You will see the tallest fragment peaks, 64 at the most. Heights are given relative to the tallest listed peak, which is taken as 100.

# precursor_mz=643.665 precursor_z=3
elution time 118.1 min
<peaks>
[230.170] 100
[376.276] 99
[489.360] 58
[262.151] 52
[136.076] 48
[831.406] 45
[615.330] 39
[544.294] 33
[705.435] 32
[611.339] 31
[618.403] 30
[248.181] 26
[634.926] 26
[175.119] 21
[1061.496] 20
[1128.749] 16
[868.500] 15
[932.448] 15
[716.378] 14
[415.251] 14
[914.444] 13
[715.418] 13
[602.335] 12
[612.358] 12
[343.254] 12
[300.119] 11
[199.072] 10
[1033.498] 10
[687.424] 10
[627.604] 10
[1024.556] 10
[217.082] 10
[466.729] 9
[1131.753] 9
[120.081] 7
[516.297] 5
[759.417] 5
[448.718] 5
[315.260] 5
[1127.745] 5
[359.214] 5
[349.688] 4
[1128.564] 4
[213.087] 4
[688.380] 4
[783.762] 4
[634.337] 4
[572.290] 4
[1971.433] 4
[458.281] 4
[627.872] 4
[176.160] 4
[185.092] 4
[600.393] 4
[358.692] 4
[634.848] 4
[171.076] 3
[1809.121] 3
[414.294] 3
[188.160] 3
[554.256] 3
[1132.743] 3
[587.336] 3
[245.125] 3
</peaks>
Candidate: [+229.1629]-GQEATDTEYSEIK[+229.1629] (confident)
Theoretical neutral mass: 1927.9780 Da | From protein: Sialic acid-binding Ig-like lectin 9 (SIGLEC9, Q9Y336) | Position in protein: 448-460 | Measured neutral mass: 1927.973 Da | Order taken from the database: G1-Q2
Peak assignments:
136.076,immonium Y
199.072,internal-TD-H2O
217.082,internal-TD
230.170,whole tag
376.276,y1
415.251,b2
489.360,y2
516.297,a3
544.294,b3
587.336,a4
600.393,y3-H2O
615.330,b4
618.403,y3
687.424,y4-H2O
688.380,a5
705.435,y4
716.378,b5
831.406,b6
868.500,y5
914.444,b7-H2O
932.448,b7
1033.498,a8
1061.496,b8

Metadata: organism=Homo sapiens. Recorded for this sample: material: lung tissue; clinical group: never-smoker lung adenocarcinoma without EGFR or ALK alteration; extract: tryptic peptides, high-pH reversed-phase fraction, global proteome; fraction: 8. Digestion of the proteins employed trypsin. Setup: Q Exactive, HCD.